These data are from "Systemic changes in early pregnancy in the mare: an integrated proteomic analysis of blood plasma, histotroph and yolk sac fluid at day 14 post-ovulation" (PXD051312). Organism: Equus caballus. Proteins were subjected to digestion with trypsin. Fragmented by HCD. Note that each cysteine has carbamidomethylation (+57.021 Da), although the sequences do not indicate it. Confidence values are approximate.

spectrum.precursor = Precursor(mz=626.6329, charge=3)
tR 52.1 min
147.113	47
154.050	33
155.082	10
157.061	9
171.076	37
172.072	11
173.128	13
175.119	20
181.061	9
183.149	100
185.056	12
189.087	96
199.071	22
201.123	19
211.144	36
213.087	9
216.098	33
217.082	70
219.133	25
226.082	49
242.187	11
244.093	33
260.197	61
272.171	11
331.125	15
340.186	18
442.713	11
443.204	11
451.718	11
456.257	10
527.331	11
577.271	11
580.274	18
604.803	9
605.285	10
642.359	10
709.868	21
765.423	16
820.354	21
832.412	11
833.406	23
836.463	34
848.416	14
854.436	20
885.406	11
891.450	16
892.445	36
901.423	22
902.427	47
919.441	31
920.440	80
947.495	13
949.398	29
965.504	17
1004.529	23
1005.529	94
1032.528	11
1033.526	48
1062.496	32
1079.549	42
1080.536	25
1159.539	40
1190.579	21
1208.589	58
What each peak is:
mz,ion
147.113,y1
260.197,y2
765.423,y6
836.463,y7
965.504,y8
1079.549,y9
1208.589,y10
604.803,y10++
709.868,y12++
217.082,b2
331.125,b3
242.187,y2-H2O
947.495,y8-H2O
1190.579,y10-H2O
199.071,b2-H2O
189.087,a2
340.186,int EPI
Possible identities: {"SENEPIENEAARYDLK": "99%"}
Modified residues: none; Formula: C79H124N22O31; Theoretical neutral mass: 1876.8803 Da; Error: -1.8 ppm; Matched intensity: 32%; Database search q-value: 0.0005; Order not shown by the fragments: S1-E2, P5-I6, A11-D14